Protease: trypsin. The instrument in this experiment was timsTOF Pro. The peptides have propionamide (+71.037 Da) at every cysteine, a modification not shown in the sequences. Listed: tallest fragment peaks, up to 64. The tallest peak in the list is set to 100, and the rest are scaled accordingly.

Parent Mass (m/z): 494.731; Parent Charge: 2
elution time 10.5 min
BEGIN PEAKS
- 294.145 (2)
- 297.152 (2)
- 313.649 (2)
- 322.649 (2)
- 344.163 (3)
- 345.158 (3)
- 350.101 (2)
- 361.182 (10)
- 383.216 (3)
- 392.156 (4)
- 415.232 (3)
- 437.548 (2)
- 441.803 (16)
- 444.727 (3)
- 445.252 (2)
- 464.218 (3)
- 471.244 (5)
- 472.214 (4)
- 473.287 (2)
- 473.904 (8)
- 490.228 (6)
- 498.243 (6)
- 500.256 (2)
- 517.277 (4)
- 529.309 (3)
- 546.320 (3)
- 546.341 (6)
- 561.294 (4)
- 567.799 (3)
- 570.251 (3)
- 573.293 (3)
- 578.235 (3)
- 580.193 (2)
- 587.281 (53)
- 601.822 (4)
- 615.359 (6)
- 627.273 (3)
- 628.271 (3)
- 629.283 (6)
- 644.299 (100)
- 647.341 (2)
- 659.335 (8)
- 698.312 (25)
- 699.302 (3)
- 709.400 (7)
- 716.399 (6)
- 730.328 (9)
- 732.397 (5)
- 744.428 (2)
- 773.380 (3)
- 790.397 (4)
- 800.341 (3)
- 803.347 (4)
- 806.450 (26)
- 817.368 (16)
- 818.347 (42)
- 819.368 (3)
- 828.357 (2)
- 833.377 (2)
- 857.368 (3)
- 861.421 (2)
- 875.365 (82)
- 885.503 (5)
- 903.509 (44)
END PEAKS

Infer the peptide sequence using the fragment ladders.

With a charge of 2+, the precursor at m/z 494.731 amounts to 987.447 Da as a neutral molecule.

y series, read from the C-terminus, starting from water plus a proton (19.018):
y? 361.182: +342.164 = perhaps R + W (order unknown)
y? 490.228: +129.046 = E
y? 587.281: +97.053 = P
y? 644.299: +57.018 = G
y? 818.347: +174.048 = C(+71.04)
y? 875.365: +57.018 = G
What remains between the final y ion and the whole peptide (MH+)? 113.09 = L/I

b series | from N-terminus | start H+ (1.007):
b? 345.158: +344.151 = a gap of unknown composition
b? 628.271: +283.113 = perhaps P + W (order unknown)
Delta mass, final b ion to full peptide (MH+ minus water): 342.17 = perhaps R + W (order unknown)

That gives LGCGPE[342.164]; these steps do not settle the rest. L = Leu or Ile.

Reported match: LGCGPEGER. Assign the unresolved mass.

GER accounts for the 342.164 gap (calc. 342.165).
Total: 987.444 Da calculated, 987.447 Da from the precursor.

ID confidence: 99%
Marked peaks:
- y5²⁺, 294.145
- y6-H2O²⁺, 313.649
- y6²⁺, 322.649
- y3-NH3, 344.163
- b3, 345.158
- y3, 361.182
- y4-H2O, 472.214
- y4, 490.228
- y5-NH3, 570.251
- y5, 587.281
- y6-NH3, 627.273
- b6, 628.271
- y6, 644.299
- y7-H2O, 800.341
- y7, 818.347
- y8-H2O, 857.368
- y8, 875.365